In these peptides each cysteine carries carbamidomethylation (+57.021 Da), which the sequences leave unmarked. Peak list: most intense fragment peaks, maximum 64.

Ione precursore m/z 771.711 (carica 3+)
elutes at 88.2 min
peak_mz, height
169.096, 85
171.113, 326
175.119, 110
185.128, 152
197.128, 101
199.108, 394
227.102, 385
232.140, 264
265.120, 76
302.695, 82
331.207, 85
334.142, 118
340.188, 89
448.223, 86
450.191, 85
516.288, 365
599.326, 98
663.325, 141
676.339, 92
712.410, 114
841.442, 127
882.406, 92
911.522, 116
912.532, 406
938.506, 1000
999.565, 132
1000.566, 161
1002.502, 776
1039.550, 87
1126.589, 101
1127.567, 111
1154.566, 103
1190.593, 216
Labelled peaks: 175.119 y(1), 232.140 y(2), 331.207 y(3), 516.288 y(5), 663.325 y(6), 1002.502 y(9), 1190.593 y(11), 171.113 b(2), 448.223 b(5), 882.406 b(9), 599.326 y(6)-64, 712.410 y(7)-64, 938.506 y(9)-64, 1039.550 y(10)-64, 1126.589 y(11)-64, 334.142 internal AFD, 340.188 internal PEL
Top hit: VAGGYTAFDAAVSTPELM(+15.99)GQVGR
Probability: 0.90
Competing matches: n/a
Modified residues: oxidation on M18
Chemical formula: C100H157N27O34S
Calculated monoisotopic mass: 2312.1107 Da
Matched intensity: 61%
Bonds covered: 10 of 22
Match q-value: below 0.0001
Precursor neutral mass: 2312.111 Da
Order not fixed by the main ion series: V1-A2, G3-Y5, T6-D9, A10-V12, S13-T14, P15-L17, G19-Q20

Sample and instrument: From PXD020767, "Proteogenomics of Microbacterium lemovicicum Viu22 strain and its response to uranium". The sample comes from Microbacterium sp. LEw-1055. Sample conditions: strain: Viu22. enzyme=trypsin. Acquired on Q Exactive HF.